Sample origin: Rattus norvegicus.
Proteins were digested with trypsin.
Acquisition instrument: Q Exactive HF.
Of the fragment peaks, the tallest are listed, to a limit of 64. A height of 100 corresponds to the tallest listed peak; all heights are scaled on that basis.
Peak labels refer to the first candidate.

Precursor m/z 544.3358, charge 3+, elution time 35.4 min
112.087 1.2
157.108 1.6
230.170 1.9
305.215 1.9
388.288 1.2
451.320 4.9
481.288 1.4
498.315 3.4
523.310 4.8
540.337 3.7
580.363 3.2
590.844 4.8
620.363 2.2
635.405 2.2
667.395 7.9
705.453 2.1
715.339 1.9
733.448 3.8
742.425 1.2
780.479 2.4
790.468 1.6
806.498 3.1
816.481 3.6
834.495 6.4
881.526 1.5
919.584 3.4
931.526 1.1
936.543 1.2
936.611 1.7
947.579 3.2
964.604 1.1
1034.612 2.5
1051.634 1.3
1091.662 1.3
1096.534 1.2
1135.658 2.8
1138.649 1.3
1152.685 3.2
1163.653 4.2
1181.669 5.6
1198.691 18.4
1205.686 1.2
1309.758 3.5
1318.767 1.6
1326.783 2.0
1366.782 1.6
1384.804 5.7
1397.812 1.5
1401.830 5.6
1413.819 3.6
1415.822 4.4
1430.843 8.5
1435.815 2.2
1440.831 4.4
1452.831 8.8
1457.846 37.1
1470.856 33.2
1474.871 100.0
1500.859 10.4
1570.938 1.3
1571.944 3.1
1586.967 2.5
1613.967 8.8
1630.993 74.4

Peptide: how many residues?
It contains 11 residues.

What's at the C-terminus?
K (lysine).

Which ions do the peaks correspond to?
451.320 -> y1 +K(tmtpro); 580.363 -> y2 +E; 667.395 -> y3 +S; 780.479 -> y4 +L; 881.526 -> y5 +T; 1091.662 -> y7 +PL; 540.337 -> b4; 964.604 -> b8; 1051.634 -> b9 +S; 590.844 -> b10++ +E; 523.310 -> b4-NH3; 620.363 -> b5-NH3; 733.448 -> b6-NH3; 834.495 -> b7-NH3; 947.579 -> b8-NH3; 1034.612 -> b9-NH3; 1163.653 -> b10-NH3; 936.611 -> a8; 1630.993 -> precursor; 481.288 -> int(LNRP); 112.087 -> imm(R-NH3); 305.215 -> intact tag

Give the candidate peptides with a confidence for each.
RLNRPLTLSEK(tmtpro), probability 99%

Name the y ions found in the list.
y1, y2, y3, y4, y5 and y7.